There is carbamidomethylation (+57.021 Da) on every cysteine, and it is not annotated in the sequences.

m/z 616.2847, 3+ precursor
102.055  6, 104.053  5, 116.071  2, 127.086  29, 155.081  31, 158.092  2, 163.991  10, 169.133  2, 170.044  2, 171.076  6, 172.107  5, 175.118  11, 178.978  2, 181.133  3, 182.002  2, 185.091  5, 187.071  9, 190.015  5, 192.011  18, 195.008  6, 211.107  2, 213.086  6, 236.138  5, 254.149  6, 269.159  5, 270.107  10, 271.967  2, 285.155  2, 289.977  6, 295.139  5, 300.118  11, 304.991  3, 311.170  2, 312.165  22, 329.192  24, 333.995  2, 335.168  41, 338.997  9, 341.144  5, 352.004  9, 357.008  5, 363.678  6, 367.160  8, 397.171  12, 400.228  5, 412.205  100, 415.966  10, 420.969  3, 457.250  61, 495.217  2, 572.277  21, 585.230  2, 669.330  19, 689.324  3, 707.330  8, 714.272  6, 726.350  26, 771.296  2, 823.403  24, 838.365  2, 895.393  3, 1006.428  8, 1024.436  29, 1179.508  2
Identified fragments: y1 = 175.12 | y3 = 329.19 | y4 = 400.23 | y5 = 457.25 | y6 = 572.28 | y7 = 669.33 | y7++ = 335.17 | y8 = 726.35 | y8++ = 363.68 | y9 = 823.40 | y9++ = 412.21 | b2 = 155.08 | b3 = 254.15 | b4 = 311.17 | b8 = 707.33 | b9 = 838.37 | b10 = 895.39 | b11 = 1024.44 | y1-NH3 = 158.09 | y3-NH3 = 312.17 | b3-H2O = 236.14 | b8-H2O = 689.32 | b11-H2O = 1006.43 | a2 = 127.09 | P[+15.9949]G internal = 171.08 | PD-CO internal = 185.09 | GE internal = 187.07 | PP[+15.9949] internal = 211.11 | PD internal = 213.09 | GPD internal = 270.11 | P[+15.9949]GE internal = 300.12 | GEPG internal = 341.14 | PGPD internal = 367.16 | PP[+15.9949]GE internal = 397.17 | PGPDGA internal = 495.22 | PP[+15.9949]GEMG internal = 585.23 | imm(E) = 102.06 | imm(M) = 104.05
Match: GPVGPP[+15.9949]GEMGEPGPDGAPGR
Estimated confidence: fairly confident
Other possibilities: GPVGP[+15.9949]PGEMGEPGPDGAPGR [doubtful]
Same sequence; the site is what is uncertain.
Formula: C77H119N23O28S; Precursor error: +0.4 ppm; Bonds covered: 14 of 19; Protein's organism: Brugia malayi; Observed mass: 1845.832 Da

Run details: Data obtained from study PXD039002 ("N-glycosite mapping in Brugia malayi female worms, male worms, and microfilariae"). Sample from Brugia malayi. The study maps N-linked glycosylation sites across the proteome of the filarial parasite Brugia malayi at three host stages: adult female worms, adult male worms and microfilariae. Tryptic peptides were deglycosylated with PNGase F in 18O water, either without enrichment (total) or after Fbs1-GYR enrichment of N-glycopeptides. Each stage sample was a pooled lysate analysed in technical triplicate. Sample conditions: material: whole worms; time: adult female; treatment: PNGase F deglycosylation in 18O water; extract: total tryptic peptides (no enrichment). Cleaved with trypsin. Tandem mass spectra were obtained on Q Exactive by means of HCD fragmentation.